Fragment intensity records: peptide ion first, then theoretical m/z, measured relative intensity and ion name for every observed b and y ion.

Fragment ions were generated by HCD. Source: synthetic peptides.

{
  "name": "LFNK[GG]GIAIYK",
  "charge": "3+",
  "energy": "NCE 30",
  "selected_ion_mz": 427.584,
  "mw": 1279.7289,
  "mass_to_charge": [147.113,247.652,261.160,310.176,375.203,423.260,453.774,494.297,510.795,584.330,607.381,617.341,664.403,674.362,858.483,906.541],
  "rel_int": [35,5,28,100,4,22,5,63,3,4,7,4,28,15,5,4],
  "annotation": ["y1","y4^2+","b2","y2","b3","y3","y7^2+","y4","y8^2+","y9^2+","y5","b4","y6","b5","b7","y7"]
}

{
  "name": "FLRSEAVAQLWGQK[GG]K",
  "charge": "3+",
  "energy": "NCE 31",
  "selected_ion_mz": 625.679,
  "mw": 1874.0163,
  "mass_to_charge": [147.113,261.160,352.690,380.709,389.251,402.224,437.251,437.743,501.772,517.309,558.314,574.331,621.851,633.336,651.354,704.373,760.410,803.441,873.494,874.478,1001.553,1002.537,1072.590,1115.621],
  "rel_int": [9,3,4,14,14,7,7,17,22,10,8,80,3,6,7,38,100,59,40,52,8,68,5,26],
  "annotation": ["y1","b2","b6^2+","y5^2+","y2","b7^2+","y6^2+","b8^2+","b9^2+","y3","b10^2+","y4","y10^2+","b5","b11^2+","b6","y5","b7","y6","b8","y7","b9","y8","b10"]
}

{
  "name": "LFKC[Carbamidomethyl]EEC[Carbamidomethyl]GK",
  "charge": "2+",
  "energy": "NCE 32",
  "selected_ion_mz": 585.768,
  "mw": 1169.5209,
  "mass_to_charge": [147.113,204.134,261.160,364.165,455.691,493.208,529.226,549.285,622.250,782.281,807.371,910.376,1057.444],
  "rel_int": [15,7,7,21,67,12,46,4,16,100,3,73,16],
  "annotation": ["y1","y2","b2","y3","y7^2+","y4","y8^2+","b4","y5","y6","b6","y7","y8"]
}

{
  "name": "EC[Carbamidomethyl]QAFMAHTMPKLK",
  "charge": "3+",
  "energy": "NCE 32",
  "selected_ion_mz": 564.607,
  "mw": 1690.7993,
  "mass_to_charge": [147.113,260.197,290.081,388.292,418.139,427.749,463.268,485.345,528.788,602.323,616.385,637.841,701.870,717.433,773.354,781.886,854.492,925.529,1056.569,1203.638],
  "rel_int": [59,41,26,7,3,47,36,81,69,100,28,100,29,59,3,7,45,38,17,10],
  "annotation": ["y1","y2","b2","y3","b3","y7^2+","y8^2+","y4","y9^2+","y10^2+","y5","y11^2+","y12^2+","y6","b13^2+","y13^2+","y7","y8","y9","y10"]
}

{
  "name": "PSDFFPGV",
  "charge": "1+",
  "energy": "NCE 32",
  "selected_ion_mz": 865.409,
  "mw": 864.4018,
  "mass_to_charge": [185.092,272.160,300.119,447.187,594.256],
  "rel_int": [9,63,99,100,40],
  "annotation": ["b2","y3","b3","b4","b5"]
}

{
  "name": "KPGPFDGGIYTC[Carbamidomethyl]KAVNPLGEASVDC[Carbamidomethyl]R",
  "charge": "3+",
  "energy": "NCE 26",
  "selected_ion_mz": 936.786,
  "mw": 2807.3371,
  "mass_to_charge": [175.119,226.155,335.150,450.177,552.261,636.277,642.325,694.335,707.314,711.348,746.866,758.383,796.401,836.357,838.398,853.422,869.452,893.378,901.948,958.490,1006.462,1032.515,1051.522,1084.017,1103.515,1133.563,1217.558,1237.605,1263.591,1292.102,1293.593,1316.626,1317.620,1387.663],
  "rel_int": [5,18,50,5,14,9,14,5,9,9,50,5,59,9,5,36,5,36,5,14,9,14,9,5,100,14,45,27,5,14,9,18,14,14],
  "annotation": ["y1","b2","y2","y3","y10^2+","y5","b6","y13^2+","y6","b13^2+","b14^2+","y14^2+","b15^2+","y7","y15^2+","b16^2+","b9","y8","b17^2+","b18^2+","y9","b10","b20^2+","y20^2+","y10","b11","y11","b24^2+","y23^2+","y24^2+","b12","y12","b25^2+","y13"]
}

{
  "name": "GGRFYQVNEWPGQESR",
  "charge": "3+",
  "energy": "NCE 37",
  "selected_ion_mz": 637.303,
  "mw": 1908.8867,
  "mass_to_charge": [175.119,262.151,271.151,337.167,355.174,391.194,418.220,519.252,526.251,576.274,581.283,619.291,673.326,709.342,808.410,859.406,922.453,988.448,1051.496,1102.491,1237.575],
  "rel_int": [6,12,3,14,1,3,2,5,3,20,5,2,100,16,7,9,7,4,20,3,1],
  "annotation": ["y1","y2","b3","y6^2+","b6^2+","y3","b4","y4","b9^2+","y5","b5","b10^2+","y6","b6","b7","y7","b8","y8","b9","y9","b10"]
}

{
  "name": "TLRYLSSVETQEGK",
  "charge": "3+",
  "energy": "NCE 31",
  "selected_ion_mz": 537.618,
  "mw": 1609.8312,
  "mass_to_charge": [147.113,186.124,204.134,215.139,281.645,324.197,333.177,367.713,371.240,395.701,461.235,534.303,562.283,647.388,691.326,698.857,704.359,734.420,755.399,790.394,821.452,877.426,920.520,964.458,1049.563],
  "rel_int": [13,1,18,4,2,5,16,2,5,5,10,8,52,20,100,9,2,18,2,17,59,12,16,6,6],
  "annotation": ["y1","b3^2+","y2","b2","y5^2+","b5^2+","y3","b6^2+","b3","y7^2+","y4","b4","y5","b5","y6","y12^2+","b12^2+","b6","y13^2+","y7","b7","y8","b8","y9","b9"]
}

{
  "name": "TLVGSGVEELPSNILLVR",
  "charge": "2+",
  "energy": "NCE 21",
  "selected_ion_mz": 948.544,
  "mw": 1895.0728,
  "mass_to_charge": [175.119,215.139,274.187,314.207,371.229,387.271,458.261,500.355,515.282,613.440,614.351,727.482,743.393,763.433,791.944,814.515,841.478,872.436,911.567,985.520,1024.651,1153.694,1282.737,1381.805,1396.732,1438.826,1509.816,1525.858,1582.880,1622.900,1721.968],
  "rel_int": [15,10,7,5,2,8,5,7,5,1,17,2,9,2,17,2,28,15,100,39,23,16,33,5,3,8,3,4,7,2,3],
  "annotation": ["y1","b2","y2","b3","b4","y3","b5","y4","b6","y5","b7","y6","b8","y14^2+","y15^2+","y7","y16^2+","b9","y8","b10","y9","y10","y11","y12","b14","y13","b15","y14","y15","b16","b17"]
}

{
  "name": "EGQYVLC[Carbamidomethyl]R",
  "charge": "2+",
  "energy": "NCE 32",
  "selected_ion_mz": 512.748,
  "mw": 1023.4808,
  "mass_to_charge": [175.119,187.071,315.130,335.150,355.686,448.234,478.193,547.302,710.365,838.424,895.445],
  "rel_int": [16,2,11,29,1,100,3,73,83,6,6],
  "annotation": ["y1","b2","b3","y2","y5^2+","y3","b4","y4","y5","y6","y7"]
}